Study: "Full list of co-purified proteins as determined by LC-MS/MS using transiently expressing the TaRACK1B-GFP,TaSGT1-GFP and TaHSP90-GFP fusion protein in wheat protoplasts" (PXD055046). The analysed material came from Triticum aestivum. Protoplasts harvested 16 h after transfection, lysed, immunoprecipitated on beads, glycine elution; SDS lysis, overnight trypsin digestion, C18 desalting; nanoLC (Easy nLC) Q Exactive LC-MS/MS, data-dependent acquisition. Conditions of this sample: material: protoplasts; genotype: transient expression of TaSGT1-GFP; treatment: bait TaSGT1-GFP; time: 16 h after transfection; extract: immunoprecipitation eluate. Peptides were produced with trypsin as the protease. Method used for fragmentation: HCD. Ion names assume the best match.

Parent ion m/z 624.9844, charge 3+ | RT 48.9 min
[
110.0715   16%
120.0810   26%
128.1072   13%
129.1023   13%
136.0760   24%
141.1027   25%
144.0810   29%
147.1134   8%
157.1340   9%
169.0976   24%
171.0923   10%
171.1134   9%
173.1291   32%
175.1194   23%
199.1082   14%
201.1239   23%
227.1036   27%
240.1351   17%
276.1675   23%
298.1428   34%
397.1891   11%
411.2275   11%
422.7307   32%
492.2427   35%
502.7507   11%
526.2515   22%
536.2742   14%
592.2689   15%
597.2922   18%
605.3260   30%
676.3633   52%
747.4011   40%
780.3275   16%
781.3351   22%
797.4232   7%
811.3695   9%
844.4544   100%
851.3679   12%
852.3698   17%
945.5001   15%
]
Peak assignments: [(141.1027, "internal-PA-28"), (169.0976, "internal-PA"), (171.1134, "internal-TP-28"), (173.1291, "a2"), (175.1194, "y1"), (199.1082, "internal-TP"), (201.1239, "b2"), (227.1036, "internal-PE"), (240.1351, "internal-PAA"), (276.1675, "y2"), (298.1428, "internal-PEA"), (411.2275, "internal-PEAI"), (422.7307, "y8(2+)"), (492.2427, "y4"), (526.2515, "internal-PEAID"), (597.2922, "internal-PEAIDA"), (605.3260, "y5"), (676.3633, "y6"), (747.4011, "y7"), (844.4544, "y8"), (945.5001, "y9")]
Call: VTPEAIDAMTPAAISETR [0.99]
PTMs: none
Formula: C79H133N21O29S
Calculated mass: 1871.9299 Da
Precursor error: +0.8 ppm
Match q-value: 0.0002
Neutral mass: 1871.931 Da
Order not fixed by the main ion series: V1-T2, P3-M9, S15-E16